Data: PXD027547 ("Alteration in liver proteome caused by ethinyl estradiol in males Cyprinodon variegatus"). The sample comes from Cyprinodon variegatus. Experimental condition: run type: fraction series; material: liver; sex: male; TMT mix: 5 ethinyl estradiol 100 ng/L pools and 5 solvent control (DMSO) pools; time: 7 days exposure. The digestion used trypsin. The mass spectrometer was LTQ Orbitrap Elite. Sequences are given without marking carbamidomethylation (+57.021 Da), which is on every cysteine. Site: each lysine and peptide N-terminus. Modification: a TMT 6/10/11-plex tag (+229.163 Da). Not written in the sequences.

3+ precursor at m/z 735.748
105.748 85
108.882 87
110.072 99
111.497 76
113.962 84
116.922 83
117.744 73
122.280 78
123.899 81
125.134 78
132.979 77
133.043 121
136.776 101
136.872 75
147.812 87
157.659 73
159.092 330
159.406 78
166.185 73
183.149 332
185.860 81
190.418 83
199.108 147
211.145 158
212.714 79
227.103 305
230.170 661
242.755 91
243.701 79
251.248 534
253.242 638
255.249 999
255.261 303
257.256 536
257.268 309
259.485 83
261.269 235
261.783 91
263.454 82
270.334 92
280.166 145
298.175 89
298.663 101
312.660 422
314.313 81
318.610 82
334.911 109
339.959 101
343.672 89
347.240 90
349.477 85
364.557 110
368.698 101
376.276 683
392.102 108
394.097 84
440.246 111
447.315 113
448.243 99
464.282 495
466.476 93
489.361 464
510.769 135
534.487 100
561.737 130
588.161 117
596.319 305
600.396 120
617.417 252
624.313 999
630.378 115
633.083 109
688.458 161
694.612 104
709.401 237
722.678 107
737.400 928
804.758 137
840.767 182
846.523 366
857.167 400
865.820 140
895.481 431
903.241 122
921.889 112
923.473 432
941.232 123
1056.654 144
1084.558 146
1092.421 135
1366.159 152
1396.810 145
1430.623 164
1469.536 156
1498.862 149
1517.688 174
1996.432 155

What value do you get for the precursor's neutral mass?
2204.222 Da; that is (m/z − 1.00728) times 3.

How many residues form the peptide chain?
Its length is 15 residues.

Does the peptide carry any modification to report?
No, nothing to report.

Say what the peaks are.
376.276 y1 +K, 489.361 y2 +L, 617.417 y3 +Q, 688.458 y4 +A, 846.523 y6 +SA, 1056.654 y8 +PL, 464.282 b2 +PH, 624.313 b3 +C, 312.660 b3++, 737.400 b4 +L, 923.473 b5 +W, 510.769 b6++ +P, 600.396 y3-NH3, 596.319 a3, 709.401 a4, 895.481 a5, 280.166 internal PLS-H2O, 298.175 internal PLS, 110.072 imm. H, 133.043 imm. C(cam), 159.092 imm. W, 230.170 tag ion

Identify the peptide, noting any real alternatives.
PHCLWPEPLSAAQLK
Confidence: secure

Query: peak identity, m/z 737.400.
The ion at m/z 737.400 is b4, corresponding to the first 4 residues (PHCL), charge 1+.

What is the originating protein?
Cholinephosphotransferase 1 (A0A3Q2D1W2), residues 2 to 16.